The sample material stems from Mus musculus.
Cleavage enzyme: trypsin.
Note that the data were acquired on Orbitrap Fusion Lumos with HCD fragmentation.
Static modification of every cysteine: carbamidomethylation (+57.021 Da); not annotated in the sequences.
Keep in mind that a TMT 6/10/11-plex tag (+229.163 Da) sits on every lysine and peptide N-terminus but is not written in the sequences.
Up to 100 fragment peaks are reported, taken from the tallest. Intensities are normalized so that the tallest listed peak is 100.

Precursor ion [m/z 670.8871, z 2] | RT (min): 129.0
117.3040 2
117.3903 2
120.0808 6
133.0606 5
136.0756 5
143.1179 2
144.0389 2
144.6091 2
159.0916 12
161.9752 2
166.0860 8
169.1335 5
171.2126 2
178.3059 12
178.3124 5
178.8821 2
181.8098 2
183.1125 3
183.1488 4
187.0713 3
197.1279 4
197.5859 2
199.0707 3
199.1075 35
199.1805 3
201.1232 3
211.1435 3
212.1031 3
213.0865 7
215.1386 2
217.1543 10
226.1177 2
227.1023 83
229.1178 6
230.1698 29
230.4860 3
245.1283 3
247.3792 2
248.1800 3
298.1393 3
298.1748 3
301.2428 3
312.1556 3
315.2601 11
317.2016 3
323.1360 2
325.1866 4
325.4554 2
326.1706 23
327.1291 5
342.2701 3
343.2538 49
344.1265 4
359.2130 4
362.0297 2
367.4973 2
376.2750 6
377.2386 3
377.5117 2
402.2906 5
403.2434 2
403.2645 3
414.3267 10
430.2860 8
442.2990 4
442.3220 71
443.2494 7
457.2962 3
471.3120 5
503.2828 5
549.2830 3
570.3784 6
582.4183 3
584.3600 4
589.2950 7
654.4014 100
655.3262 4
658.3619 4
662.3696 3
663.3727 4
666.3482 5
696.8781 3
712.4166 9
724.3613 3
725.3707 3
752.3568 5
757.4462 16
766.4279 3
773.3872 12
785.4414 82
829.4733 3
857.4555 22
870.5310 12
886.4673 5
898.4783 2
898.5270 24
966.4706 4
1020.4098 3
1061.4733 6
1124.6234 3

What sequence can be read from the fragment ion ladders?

For the precursor at m/z 670.8871 in charge state 2+, the neutral mass is 1339.760 Da.

Reading from the N-terminal end, the b series starts at a proton (1.007):
b1 343.2538: +342.2465 = L/I with the terminal +229.16
b2 442.3220: +99.0682 = V
b4 654.4014: +212.0794 = tentatively D + P, order unknown
b5 785.4414: +131.0400 = M
b6 898.5270: +113.0856 = L/I
b8 1124.6234: +226.0964 = tentatively E + P, order unknown
Taking water and the last b ion from MH+ leaves 198.13 = a mass that would fit V + V

Result: LV[212.0794 Da]ML[226.0964 Da][198.13 Da], incomplete where a mass is shown. I and L are not distinguished.

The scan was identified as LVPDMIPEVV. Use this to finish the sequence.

PD weighs 212.080, for the gap of 212.0794.
PE weighs 226.095, for the gap of 226.0964.
VV weighs 198.137, for the gap of 198.13.
Calculated mass 1339.762 Da; observed 1339.760 Da.

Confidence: 95%
What each peak is:
217.1543 y2
443.2494 y4
343.2538 b1
442.3220 b2
654.4014 b4
785.4414 b5
898.5270 b6
1124.6234 b8
315.2601 a1
414.3267 a2
757.4462 a5
870.5310 a6
662.3696 parent-NH3++
169.1335 int VP-CO
183.1488 int IP-CO
197.1279 int VP
199.1075 int PE-CO
201.1232 int EV-CO
211.1435 int IP
213.0865 int PD
227.1023 int PE
229.1178 int EV
312.1556 int VPD
326.1706 int PEV
344.1265 int PDM
230.1698 intact tag